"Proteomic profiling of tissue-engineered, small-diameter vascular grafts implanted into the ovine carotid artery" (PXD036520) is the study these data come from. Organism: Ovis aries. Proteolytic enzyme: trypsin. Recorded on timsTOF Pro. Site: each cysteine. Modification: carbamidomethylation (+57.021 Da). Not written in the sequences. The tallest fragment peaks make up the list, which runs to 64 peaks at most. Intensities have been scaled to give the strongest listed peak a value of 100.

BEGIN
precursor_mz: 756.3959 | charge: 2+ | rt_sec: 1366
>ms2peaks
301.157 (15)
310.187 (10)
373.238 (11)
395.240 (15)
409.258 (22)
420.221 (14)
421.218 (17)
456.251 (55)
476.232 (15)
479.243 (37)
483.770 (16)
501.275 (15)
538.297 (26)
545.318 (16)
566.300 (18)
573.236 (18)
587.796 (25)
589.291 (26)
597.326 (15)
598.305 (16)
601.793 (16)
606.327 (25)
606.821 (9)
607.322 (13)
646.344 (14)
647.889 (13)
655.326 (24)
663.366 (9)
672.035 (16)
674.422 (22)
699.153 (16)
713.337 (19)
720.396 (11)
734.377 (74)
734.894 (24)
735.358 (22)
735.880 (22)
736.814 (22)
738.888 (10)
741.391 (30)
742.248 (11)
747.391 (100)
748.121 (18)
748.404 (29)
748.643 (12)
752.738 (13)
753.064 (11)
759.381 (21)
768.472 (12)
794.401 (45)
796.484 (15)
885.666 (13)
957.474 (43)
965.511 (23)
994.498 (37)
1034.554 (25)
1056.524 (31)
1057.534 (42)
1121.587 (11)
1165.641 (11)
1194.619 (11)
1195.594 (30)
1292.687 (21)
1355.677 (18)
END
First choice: [Acetyl]-SGLRVYSTSVTGSR
Estimated confidence: 0.99
Lower-ranked matches: nothing close
Modifications: acetylation on the N-terminus | Calculated monoisotopic mass: 1510.7740 Da | Explained intensity: 37% | Backbone bonds with an ion: 7 of 13 | Neutral mass: 1510.777 Da
Peaks accounted for: 747.39 -> p-H2O^2, 456.25 -> b4, 794.40 -> y8, 957.47 -> y9, 479.24 -> y9^2, 1056.52 -> y10, 1195.59 -> y11-NH3, 538.30 -> b5-NH3, 589.29 -> y6-NH3, 606.33 -> y6, 598.31 -> y11-NH3^2, 301.16 -> y3-H2O, 501.28 -> y5-H2O, 420.22 -> y4, 607.32 -> y11^2 13C, 1194.62 -> y11-H2O, 606.82 -> y11^2, 663.37 -> y12^2